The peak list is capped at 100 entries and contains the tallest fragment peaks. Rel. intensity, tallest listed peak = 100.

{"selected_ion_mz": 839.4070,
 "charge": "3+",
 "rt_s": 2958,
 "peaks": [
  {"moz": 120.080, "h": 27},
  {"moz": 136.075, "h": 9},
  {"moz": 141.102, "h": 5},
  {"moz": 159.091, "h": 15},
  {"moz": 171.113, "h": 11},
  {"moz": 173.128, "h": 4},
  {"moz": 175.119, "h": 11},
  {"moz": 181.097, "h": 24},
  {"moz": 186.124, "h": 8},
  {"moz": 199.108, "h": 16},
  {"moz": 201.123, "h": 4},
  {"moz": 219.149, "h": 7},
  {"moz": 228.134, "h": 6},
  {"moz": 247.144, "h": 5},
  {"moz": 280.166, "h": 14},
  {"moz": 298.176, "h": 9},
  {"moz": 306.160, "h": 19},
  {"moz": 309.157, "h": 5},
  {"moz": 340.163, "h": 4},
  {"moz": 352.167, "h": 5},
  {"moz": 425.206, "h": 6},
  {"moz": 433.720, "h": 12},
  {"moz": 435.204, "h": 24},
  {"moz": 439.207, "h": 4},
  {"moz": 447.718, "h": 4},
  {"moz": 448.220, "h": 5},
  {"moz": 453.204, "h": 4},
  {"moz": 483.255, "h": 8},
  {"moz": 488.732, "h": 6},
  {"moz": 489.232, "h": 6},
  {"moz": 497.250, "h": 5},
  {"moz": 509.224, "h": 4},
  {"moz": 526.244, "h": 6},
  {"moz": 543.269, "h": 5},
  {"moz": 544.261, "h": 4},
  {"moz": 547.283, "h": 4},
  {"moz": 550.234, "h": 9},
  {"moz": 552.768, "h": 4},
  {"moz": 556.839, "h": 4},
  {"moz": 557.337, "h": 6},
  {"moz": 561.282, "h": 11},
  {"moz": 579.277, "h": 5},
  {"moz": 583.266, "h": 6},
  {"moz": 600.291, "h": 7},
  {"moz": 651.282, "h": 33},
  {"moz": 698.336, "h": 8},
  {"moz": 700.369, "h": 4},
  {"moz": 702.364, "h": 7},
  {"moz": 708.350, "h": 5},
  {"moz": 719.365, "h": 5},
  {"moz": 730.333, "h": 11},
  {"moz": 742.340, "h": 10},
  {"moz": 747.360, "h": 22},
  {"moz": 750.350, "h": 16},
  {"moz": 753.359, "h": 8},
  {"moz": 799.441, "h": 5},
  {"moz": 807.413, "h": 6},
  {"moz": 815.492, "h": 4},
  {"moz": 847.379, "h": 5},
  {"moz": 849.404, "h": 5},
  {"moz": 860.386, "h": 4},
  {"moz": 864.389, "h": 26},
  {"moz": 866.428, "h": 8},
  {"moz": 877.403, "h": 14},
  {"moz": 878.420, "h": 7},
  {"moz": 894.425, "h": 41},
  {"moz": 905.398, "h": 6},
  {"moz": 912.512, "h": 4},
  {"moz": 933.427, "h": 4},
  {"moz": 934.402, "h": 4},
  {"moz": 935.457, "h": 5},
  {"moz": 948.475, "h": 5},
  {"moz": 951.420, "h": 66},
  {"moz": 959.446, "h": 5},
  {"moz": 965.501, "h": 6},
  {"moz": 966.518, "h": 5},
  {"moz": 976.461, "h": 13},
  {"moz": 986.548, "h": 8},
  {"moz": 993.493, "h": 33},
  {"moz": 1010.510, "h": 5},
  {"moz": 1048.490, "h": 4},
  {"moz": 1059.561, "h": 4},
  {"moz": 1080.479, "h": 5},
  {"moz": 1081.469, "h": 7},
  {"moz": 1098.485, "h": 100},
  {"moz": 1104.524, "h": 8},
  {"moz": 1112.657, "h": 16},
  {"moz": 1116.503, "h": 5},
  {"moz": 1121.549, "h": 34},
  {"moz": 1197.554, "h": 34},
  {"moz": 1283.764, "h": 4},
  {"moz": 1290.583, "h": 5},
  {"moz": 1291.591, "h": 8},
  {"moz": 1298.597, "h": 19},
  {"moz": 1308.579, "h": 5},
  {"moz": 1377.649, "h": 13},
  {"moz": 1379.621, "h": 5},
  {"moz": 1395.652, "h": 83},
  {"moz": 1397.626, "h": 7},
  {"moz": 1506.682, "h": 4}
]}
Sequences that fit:
1. WGNK(cam)GFFVQPTVFSNVTDEMR 0.45
2. (cam)-WGNKGFFVQPTVFSNVTDEMR 0.30
3. anything else 0.25
Fragment annotation (top candidate):
120.080: Imm-F
159.091: Imm-W
171.113: int. PT-CO
173.128: int. TV-CO
175.119: y1
181.097: int. PT-H2O
199.108: int. PT
201.123: int. TV
219.149: int. FV-CO
228.134: int. VQ
247.144: int. FV
280.166: int. PTV-H2O
298.176: int. PTV
306.160: y2
352.167: int. GFF
435.204: y3
439.207: b7-NH3++
447.718: b7++
448.220: int. VFSN
488.732: b8-NH3++
489.232: b8-NH3++ isotope
497.250: b8++
526.244: b4-NH3
543.269: b4
550.234: y4
552.768: b9-NH3++
561.282: b9++
583.266: b5-NH3
600.291: b5
651.282: y5
698.336: y12++
719.365: a6
730.333: b6-NH3
747.360: b6
750.350: y6
753.359: y13-H2O++
864.389: y7
866.428: a7
877.403: b7-NH3
894.425: b7
933.427: y8-H2O
934.402: y8-NH3
951.420: y8
965.501: a8
976.461: b8-NH3
993.493: b8
1080.479: y9-H2O
1081.469: y9-NH3
1098.485: y9
1104.524: b9-NH3
1121.549: b9
1197.554: y10
1298.597: y11
1377.649: y12-H2O
1395.652: y12
1506.682: y13-NH3

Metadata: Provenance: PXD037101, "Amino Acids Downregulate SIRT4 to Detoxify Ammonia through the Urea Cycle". The sample originates from Mus musculus. Experimental condition: material: liver; extract: carbamyl-lysine peptide immunoenrichment. Proteolytic enzyme: trypsin. Run on Orbitrap Fusion Lumos, fragmented with HCD.